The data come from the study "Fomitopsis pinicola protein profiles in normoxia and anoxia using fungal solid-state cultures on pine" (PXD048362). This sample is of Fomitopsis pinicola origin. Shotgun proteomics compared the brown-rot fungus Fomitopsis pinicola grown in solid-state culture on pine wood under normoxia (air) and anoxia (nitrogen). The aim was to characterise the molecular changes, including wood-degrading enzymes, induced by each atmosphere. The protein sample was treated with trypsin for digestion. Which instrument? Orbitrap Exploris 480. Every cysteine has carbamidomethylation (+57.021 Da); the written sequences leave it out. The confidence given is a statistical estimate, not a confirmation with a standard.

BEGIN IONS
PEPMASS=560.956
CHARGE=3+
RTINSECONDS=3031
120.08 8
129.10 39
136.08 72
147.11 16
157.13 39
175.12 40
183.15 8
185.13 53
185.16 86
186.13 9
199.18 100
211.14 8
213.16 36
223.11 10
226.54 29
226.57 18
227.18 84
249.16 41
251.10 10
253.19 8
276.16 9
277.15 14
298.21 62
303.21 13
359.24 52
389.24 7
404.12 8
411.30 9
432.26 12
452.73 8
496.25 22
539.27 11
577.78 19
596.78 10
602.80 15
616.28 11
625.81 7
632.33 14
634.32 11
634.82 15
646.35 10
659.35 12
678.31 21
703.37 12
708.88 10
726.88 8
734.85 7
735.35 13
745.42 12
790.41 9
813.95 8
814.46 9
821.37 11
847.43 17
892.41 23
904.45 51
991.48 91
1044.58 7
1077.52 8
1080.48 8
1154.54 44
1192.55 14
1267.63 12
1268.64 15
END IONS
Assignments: 147.11 y1 +K, 276.16 y2 +E, 389.24 y3 +L, 821.37 y7, 892.41 y8 +A, 1077.52 y10 +GK, 539.27 y10^2, 1192.55 y11 +D, 596.78 y11^2, 678.31 y12^2 +Y, 734.85 y13^2 +I, 213.16 b2 +IV, 129.10 y1-H2O, 185.16 a2, 136.08 imm(Y), 735.35 y13^2 iso1
Peptide: IVIYDGKADDAMLEK 0.99
Modified residues: none; Theoretical neutral mass: 1679.8440 Da; Intensity explained: 26%; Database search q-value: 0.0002; Protein match: AMP-dependent synthetase/ligase domain-containing protein (FOMPIDRAFT_1025485, S8DUH5); Position in protein: 151-165; Neutral mass: 1679.846 Da; Stretches of unproven order: I1-V2, G6-K7, D9-M12